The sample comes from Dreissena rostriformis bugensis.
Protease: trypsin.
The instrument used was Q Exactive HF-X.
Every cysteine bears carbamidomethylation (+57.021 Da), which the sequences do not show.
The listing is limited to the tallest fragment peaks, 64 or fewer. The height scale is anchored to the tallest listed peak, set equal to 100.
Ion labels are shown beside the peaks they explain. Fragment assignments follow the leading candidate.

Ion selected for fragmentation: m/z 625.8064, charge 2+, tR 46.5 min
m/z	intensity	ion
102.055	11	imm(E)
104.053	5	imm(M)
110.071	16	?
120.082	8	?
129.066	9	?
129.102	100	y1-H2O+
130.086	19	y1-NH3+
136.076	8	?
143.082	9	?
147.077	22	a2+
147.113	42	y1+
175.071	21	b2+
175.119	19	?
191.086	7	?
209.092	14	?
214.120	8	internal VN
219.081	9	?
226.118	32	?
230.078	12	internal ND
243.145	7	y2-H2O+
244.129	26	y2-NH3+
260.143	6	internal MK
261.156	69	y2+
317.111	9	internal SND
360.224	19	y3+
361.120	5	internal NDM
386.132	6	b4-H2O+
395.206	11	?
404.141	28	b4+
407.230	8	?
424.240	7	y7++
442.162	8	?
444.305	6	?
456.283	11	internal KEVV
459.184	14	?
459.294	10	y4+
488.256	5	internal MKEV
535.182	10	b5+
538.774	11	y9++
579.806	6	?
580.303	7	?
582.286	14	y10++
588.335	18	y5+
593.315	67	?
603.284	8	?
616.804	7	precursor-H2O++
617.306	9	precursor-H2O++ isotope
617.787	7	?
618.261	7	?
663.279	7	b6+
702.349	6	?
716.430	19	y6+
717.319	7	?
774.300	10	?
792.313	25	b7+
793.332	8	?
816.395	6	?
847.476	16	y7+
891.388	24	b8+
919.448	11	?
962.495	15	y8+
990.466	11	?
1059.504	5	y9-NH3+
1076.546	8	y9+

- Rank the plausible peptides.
  * SSNDMKEVVNK	very high, 99%

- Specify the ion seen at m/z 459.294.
  The peak at m/z 459.294 comes from y4+, that is, the last 4 residues (VVNK), charge 1+.

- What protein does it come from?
  Small ribosomal subunit protein eS1 (DPMN_115966, A0A9D4KNV9, Dreissena polymorpha), residues 177 to 187.

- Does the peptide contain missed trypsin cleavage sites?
  1 altogether: after K6.

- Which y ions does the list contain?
  y1, y2, y3, y4, y5, y6, y7, y8, y9 and y10.